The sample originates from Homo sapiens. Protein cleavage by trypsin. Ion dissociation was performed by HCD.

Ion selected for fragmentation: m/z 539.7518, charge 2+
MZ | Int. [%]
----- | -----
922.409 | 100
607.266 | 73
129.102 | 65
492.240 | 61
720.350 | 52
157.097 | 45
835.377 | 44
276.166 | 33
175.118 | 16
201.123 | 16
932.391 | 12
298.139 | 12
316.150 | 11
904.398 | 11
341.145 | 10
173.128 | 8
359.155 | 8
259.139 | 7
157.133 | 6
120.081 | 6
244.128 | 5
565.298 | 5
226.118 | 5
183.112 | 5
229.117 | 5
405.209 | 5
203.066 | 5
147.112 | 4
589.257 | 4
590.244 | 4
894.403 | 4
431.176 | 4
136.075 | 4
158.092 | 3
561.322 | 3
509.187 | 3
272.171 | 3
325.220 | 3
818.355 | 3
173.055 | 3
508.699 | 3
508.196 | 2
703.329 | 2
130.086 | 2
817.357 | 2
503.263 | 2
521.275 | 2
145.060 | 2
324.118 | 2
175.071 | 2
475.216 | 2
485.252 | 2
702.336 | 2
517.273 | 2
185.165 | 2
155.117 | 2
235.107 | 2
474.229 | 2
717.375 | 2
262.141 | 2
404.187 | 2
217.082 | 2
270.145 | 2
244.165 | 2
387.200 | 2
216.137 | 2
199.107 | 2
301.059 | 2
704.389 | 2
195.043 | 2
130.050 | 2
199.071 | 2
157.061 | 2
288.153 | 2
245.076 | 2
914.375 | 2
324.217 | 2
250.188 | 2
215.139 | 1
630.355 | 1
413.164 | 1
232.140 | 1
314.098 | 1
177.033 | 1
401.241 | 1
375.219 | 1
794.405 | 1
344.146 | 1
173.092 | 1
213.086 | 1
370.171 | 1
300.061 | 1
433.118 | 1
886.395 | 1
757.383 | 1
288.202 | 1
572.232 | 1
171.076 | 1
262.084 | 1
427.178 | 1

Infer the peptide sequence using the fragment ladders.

The precursor's neutral mass is 1077.489 Da, given m/z 539.7518 and charge 2+.

Take water plus a proton (19.018) as the start and read the y series from the C-terminus:
y1 175.118: +156.100 = R
y2 276.166: +101.048 = T
y3 405.209: +129.043 = E
y4 492.240: +87.031 = S
y5 607.266: +115.026 = D
y6 720.350: +113.084 = L/I
y7 835.377: +115.027 = D
y8 922.409: +87.032 = S
Gap from the last y ion to MH+: 156.09 = possibly R, or G + V

The b series goes from the N-terminus, and its starting value is a proton (1.007):
b? 157.097: +156.090 = possibly R, or G + V
b? 244.128: +87.031 = S
b? 359.155: +115.027 = D

These steps get as far as <156.090>SDLDSETR, leaving the gaps open. Each L may be isoleucine.

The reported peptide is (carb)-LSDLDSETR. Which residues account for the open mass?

156.090 Da is (carb)-L, whose residues add up to 156.090.
Whole peptide: calculated 1077.494 Da, measured 1077.489.

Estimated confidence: 0.99
Fragment ions: 175.118 is y1 | 276.166 is y2 | 405.209 is y3 | 492.240 is y4 | 607.266 is y5 | 720.350 is y6 | 835.377 is y7 | 922.409 is y8 | 157.097 is b1 | 244.128 is b2 | 359.155 is b3 | 158.092 is y1-NH3 | 259.139 is y2-NH3 | 387.200 is y3-H2O | 474.229 is y4-H2O | 475.216 is y4-NH3 | 589.257 is y5-H2O | 590.244 is y5-NH3 | 702.336 is y6-H2O | 703.329 is y6-NH3 | 818.355 is y7-NH3 | 226.118 is b2-H2O | 341.145 is b3-H2O | 129.102 is a1 | 216.137 is a2 | 175.071 is internal SD-CO | 199.071 is internal SE-H2O | 201.123 is internal DL-CO | 203.066 is internal SD | 217.082 is internal SE | 229.117 is internal DL | 298.139 is internal SDL-H2O | 316.150 is internal SDL | 344.146 is internal DLD | 431.176 is internal SDLD